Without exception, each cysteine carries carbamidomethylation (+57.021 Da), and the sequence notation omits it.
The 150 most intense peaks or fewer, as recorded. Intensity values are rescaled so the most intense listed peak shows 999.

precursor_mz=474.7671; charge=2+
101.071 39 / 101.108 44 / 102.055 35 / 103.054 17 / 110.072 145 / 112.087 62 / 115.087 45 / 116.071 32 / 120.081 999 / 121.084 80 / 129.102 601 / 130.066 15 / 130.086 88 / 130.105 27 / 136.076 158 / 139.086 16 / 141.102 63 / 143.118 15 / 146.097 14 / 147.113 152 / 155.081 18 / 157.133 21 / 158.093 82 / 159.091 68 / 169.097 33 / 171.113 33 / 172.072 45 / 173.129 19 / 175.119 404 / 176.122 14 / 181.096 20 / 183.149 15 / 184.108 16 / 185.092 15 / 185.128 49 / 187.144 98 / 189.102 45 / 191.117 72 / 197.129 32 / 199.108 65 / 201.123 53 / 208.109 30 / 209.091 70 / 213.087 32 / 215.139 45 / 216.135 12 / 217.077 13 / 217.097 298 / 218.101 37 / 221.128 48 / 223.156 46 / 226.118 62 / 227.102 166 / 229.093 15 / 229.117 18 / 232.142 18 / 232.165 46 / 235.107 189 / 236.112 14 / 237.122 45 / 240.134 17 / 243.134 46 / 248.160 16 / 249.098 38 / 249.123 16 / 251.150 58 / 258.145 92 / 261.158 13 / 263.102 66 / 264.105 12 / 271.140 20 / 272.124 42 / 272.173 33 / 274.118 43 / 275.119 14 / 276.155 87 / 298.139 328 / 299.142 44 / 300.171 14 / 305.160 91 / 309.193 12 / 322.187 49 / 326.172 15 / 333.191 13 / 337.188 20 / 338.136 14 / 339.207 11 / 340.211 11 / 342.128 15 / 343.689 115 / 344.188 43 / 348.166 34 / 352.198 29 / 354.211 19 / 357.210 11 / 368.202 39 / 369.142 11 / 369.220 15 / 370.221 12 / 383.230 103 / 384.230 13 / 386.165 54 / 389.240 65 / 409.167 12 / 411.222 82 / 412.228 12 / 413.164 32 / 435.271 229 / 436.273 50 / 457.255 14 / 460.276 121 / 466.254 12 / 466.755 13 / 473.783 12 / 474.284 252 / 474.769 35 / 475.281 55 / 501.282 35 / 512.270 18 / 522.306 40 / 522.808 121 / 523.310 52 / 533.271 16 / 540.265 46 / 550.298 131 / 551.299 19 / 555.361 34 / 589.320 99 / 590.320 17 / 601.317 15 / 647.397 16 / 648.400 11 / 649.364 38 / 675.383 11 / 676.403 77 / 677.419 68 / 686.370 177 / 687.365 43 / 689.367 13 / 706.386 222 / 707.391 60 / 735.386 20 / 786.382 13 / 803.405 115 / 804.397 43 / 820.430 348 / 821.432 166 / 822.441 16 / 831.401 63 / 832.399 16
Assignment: KNGVDIFR
ID confidence: near certain
Calculated mass: 947.5189 Da | Precursor error: +0.8 ppm | Share of listed intensity explained: 36% | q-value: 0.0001 | Organism: Neurospora crassa | Observed mass: 947.520 Da
Annotation:
101.108	a1
112.087	imm(R-NH3)
120.081	imm(F)
121.084	imm(F) isotope
158.093	y1-NH3
175.119	y1
176.122	y1 isotope
191.117	b4-H2O++
226.118	b2-NH3
249.123	b5-NH3++
271.140	int. NGV
272.124	int. GVD
272.173	a3
305.160	y2-NH3
322.187	y2
386.165	int. NGVD
435.271	y3
436.273	y3 isotope
466.254	parent-NH3++
466.755	parent-NH3++ isotope
474.769	parent++
533.271	y4-NH3
550.298	y4
551.299	y4 isotope
649.364	y5
689.367	y6-NH3
706.386	y6
707.391	y6 isotope
803.405	y7-NH3
820.430	y7
821.432	y7 isotope
822.441	y7 2nd isotope

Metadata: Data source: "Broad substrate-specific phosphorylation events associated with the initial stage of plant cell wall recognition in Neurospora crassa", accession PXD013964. The sample originates from Neurospora crassa. Sample conditions: strain: FGSC 2489; genotype: wild type; medium: Vogel's salts, pre-grown on 2% sucrose; treatment: glucomannodextrins; dose: 2 mM; time: 2 minute. Digest: trypsin. Analysis was carried out on Q Exactive.